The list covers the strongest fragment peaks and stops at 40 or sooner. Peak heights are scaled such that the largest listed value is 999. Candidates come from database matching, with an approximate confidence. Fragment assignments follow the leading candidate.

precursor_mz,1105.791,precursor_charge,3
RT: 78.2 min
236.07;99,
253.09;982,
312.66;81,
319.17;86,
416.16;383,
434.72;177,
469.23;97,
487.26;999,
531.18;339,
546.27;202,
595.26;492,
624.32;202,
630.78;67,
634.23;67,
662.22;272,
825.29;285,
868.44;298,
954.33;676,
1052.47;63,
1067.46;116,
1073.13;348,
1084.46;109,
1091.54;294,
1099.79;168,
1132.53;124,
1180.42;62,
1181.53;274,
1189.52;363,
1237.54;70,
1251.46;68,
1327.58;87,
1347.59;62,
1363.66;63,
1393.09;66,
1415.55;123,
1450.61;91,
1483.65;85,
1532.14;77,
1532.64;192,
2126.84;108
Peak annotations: y3 +GSR (319.17) | y5 +PA (487.26) | y6 +H (624.32) | y6^2+ (312.66) | y8 +PF (868.44) | y8^2+ (434.72) | y11 +PGS(ph) (1189.52) | y11^2+ (595.26) | y12^2+ +A (630.78) | y13 +S (1347.59) | y22^2+ (1181.53) | y24^2+ +YE (1327.58) | y25^2+ +M (1393.09) | y26^2+ +D (1450.61) | y27^2+ +Y (1532.14) | b2 +DH (253.09) | b3 +Y (416.16) | b4 +D (531.18) | b5 +M (662.22) | b6 +Y (825.29) | b7 +E (954.33) | b9 +PE (1180.42) | b10 +A (1251.46) | b18 (2126.84) | y9-98^2+ (469.23) | y11-98 (1091.54) | y11-98^2+ (546.27) | y14-98 (1363.66) | y22-98^2+ (1132.53) | y23-17^2+ (1237.54) | a5 (634.23) | parent-98^3+ (1073.13) | parent-64^3+ (1084.46) | parent-18^3+ (1099.79) | y27^2+ 13C (1532.64)
Possible sequences:
* DHYDMYEPEANTM(ox)LQNSAPGS(ph)PFHPAGSR | 99%
Chemical formula: C138H200N39O51PS2 | Calculated monoisotopic mass: 3314.3434 Da | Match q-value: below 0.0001 | Neutral mass: 3314.351 Da

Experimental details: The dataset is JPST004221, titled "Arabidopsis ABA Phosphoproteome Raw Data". Source organism: Arabidopsis thaliana. Recorded for this sample: strain: Col-0; genotype: wild type; material: shoot; treatment: abscisic acid (ABA); dose: 50 µM; time: 90 min; extract: phosphopeptide enrichment (HAMMOC). Digestion: trypsin. Acquired on Q Exactive with HCD.